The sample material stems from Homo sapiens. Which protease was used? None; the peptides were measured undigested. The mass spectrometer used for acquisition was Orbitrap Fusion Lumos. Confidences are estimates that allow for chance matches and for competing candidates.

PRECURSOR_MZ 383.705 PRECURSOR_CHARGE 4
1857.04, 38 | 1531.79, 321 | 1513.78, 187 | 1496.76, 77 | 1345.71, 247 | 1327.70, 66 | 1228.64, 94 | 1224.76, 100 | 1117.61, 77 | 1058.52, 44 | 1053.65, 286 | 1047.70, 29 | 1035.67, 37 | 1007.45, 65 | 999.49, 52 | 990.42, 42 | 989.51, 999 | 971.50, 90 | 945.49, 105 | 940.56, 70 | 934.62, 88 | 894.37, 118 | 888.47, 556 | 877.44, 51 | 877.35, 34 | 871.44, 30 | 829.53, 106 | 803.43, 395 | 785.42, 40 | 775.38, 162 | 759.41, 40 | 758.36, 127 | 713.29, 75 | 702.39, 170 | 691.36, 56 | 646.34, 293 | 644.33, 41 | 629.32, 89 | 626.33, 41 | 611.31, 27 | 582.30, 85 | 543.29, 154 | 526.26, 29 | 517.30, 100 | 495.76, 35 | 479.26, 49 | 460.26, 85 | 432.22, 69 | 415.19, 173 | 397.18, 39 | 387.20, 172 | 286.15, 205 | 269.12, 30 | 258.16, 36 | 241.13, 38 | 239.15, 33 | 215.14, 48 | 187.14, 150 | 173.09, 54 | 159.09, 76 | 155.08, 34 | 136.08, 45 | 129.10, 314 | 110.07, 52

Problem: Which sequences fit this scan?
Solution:
#1 REEKTLEERRW (99%)

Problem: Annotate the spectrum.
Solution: 517.30 [y3 +RRW], 646.34 [y4 +E], 775.38 [y5 +E], 888.47 [y6 +L], 989.51 [y7 +T], 1117.61 [y8 +K], 286.15 [b2 +RE], 415.19 [b3 +E], 543.29 [b4 +K], 644.33 [b5 +T], 1327.70 [b10], 629.32 [y4-NH3], 758.36 [y5-NH3], 871.44 [y6-NH3], 971.50 [y7-H2O], 1228.64 [y9-H2O], 269.12 [b2-NH3], 397.18 [b3-H2O], 526.26 [b4-NH3], 626.33 [b5-H2O], 258.16 [a2], 387.20 [a3], 1531.79 [p], 187.14 [int TL-CO], 215.14 [int TL], 159.09 [Imm-W]

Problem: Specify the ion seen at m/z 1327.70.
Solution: m/z 1327.70 is labelled b10, which refers to the first 10 residues (REEKTLEERR), charge 1+.

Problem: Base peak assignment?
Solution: m/z 989.51, ion y7, the last 7 residues (TLEERRW), charge 1+.

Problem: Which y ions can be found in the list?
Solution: y3, y4, y5, y6, y7 and y8.

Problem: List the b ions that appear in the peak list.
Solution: b2, b3, b4, b5 and b10.